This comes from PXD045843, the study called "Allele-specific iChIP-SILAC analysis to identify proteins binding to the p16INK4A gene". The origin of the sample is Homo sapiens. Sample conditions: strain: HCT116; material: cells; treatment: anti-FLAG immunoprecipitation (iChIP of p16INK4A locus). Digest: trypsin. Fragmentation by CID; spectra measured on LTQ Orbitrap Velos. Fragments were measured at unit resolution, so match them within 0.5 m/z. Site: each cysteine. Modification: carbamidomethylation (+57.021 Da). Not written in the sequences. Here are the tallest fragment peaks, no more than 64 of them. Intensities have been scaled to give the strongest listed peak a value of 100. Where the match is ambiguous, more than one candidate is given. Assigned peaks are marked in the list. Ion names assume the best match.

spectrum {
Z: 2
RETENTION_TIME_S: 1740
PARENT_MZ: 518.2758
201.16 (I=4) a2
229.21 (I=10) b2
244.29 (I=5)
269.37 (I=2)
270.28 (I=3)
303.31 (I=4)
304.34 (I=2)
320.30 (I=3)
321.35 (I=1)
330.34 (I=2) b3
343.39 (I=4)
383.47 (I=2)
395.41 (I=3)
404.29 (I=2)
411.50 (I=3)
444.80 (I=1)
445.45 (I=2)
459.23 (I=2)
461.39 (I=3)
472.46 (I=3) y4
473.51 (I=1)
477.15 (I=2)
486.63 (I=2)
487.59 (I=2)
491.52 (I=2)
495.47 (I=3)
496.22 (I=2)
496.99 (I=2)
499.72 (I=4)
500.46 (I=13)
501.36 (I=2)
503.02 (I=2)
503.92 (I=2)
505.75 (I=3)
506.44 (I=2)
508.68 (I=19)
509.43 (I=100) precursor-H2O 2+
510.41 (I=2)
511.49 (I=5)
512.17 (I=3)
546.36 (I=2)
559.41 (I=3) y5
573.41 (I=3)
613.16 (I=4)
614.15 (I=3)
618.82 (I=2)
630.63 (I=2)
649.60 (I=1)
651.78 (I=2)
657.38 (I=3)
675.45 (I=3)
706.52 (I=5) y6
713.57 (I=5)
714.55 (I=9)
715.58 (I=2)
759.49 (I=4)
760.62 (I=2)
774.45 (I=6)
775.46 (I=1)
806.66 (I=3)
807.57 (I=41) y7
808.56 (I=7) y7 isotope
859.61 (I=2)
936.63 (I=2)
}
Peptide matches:
1) VETFSGVYK[Label:13C(6)] (0.95)
Monoisotopic mass: 1034.5380 Da
Precursor mass error: -0.9 ppm
Intensity explained: 51%
Protein's organism: Homo sapiens
Order taken from the database: V1-E2, G6-K9